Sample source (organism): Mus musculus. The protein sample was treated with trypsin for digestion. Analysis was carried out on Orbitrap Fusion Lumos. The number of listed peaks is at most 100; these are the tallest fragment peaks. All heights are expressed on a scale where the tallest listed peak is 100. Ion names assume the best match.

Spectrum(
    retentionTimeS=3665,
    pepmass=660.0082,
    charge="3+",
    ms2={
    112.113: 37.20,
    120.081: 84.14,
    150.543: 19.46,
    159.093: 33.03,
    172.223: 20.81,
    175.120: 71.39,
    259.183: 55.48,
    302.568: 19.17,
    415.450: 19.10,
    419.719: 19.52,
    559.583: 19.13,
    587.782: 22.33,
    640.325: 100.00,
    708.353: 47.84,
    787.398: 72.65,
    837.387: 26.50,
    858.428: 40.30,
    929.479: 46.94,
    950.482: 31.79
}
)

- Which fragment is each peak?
  175.120: y1 | 708.353: y5 | 837.387: y6 | 950.482: y7 | 640.325: b3 | 787.398: b4 | 858.428: b5 | 929.479: b6 | 120.081: Imm-F | 159.093: Imm-W

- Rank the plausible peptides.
  (+304.21)-GYDFAAVLEWFAER
Match confidence: 99%
Also possible: none